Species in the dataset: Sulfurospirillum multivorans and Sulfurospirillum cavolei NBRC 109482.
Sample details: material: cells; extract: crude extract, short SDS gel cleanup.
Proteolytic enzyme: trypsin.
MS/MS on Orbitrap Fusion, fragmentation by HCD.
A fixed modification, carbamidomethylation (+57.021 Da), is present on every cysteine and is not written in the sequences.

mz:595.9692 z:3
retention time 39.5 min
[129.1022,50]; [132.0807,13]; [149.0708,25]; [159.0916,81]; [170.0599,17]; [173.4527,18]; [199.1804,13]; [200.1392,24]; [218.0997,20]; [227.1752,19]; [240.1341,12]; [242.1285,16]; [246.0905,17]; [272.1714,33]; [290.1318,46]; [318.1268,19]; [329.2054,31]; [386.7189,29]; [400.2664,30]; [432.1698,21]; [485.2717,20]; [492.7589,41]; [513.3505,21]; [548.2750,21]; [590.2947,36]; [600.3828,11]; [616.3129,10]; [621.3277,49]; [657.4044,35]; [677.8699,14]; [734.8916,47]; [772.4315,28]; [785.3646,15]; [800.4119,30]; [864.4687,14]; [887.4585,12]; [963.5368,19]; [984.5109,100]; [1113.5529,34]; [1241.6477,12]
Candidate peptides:
* WMNIKEPDDGSIKPR - 0.99
Chemical formula: C78H124N22O24S; Share of listed intensity explained: 76%; Bonds covered: 13 of 14; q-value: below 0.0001; Source protein: Chemotaxis protein CheV (cheV, A0AA86E1B3); Protein's organism: Sulfurospirillum multivorans; Observed mass: 1784.886 Da; Order not fixed by the main ion series: P14-R15
What each peak is:
| m/z | ion |
|---|---|
| 984.5109 | y9 |
| 159.0916 | immonium W |
| 621.3277 | y11^2 |
| 734.8916 | y13^2 |
| 290.1318 | a2 |
| 492.7589 | y9^2 |
| 590.2947 | precursor-17^3 |
| 657.4044 | y6 |
| 1113.5529 | y10 |
| 272.1714 | y2 |
| 329.2054 | y6^2 |
| 800.4119 | y14^2 |
| 400.2664 | y3 |
| 386.7189 | y7^2 |
| 772.4315 | y7 |
| 513.3505 | y4 |
| 432.1698 | b3 |
| 548.2750 | y10-18^2 |
| 485.2717 | NIKE internal |
| 318.1268 | b2 |
| 246.0905 | MN internal |
| 785.3646 | b6-17 |
| 677.8699 | y12^2 |
| 887.4585 | y8 |
| 1241.6477 | y11 |
| 600.3828 | y5 |